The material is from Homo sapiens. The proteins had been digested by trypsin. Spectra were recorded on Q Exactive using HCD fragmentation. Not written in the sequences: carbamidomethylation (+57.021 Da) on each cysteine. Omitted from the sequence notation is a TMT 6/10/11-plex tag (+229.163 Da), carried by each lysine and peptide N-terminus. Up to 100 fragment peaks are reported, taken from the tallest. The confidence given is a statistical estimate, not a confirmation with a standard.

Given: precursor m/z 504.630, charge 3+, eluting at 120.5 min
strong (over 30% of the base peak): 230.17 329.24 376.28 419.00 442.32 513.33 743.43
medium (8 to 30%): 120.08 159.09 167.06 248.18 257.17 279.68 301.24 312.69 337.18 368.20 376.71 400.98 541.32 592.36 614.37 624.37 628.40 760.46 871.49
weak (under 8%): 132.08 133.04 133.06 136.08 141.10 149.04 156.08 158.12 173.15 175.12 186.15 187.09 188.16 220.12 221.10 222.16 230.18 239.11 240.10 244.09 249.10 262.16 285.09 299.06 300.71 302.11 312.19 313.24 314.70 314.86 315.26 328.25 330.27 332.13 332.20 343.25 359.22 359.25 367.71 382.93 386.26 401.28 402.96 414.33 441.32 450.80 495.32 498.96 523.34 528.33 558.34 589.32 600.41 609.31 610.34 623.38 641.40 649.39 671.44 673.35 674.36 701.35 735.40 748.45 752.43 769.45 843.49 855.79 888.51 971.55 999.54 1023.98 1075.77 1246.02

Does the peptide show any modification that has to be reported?
None.

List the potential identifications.
1) VLWDQQHK (99%)

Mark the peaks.
159.09 -> W immonium | 230.17 -> tag ion | 244.09 -> internal-DQ | 257.17 -> y2++ | 301.24 -> a1 | 302.11 -> internal-WD | 312.69 -> y3-NH3++ | 329.24 -> b1 | 359.25 -> y1-NH3 | 376.28 -> y1 | 376.71 -> y4-NH3++ | 414.33 -> a2 | 442.32 -> b2 | 495.32 -> y2-H2O | 498.96 -> parent-NH3+++ | 513.33 -> y2 | 600.41 -> a3 | 623.38 -> y3-H2O | 624.37 -> y3-NH3 | 628.40 -> b3 | 641.40 -> y3 | 743.43 -> b4 | 752.43 -> y4-NH3 | 769.45 -> y4 | 843.49 -> a5 | 871.49 -> b5 | 971.55 -> a6 | 999.54 -> b6

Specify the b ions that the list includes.
b1, b2, b3, b4, b5 and b6.

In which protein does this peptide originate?
Plasma protease C1 inhibitor (SERPING1, P05155), residues 480 to 487.

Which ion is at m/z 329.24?
What appears at m/z 329.24 is b1, namely the first residue (V), charge 1+.

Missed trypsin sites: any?
Missed cleavages: none.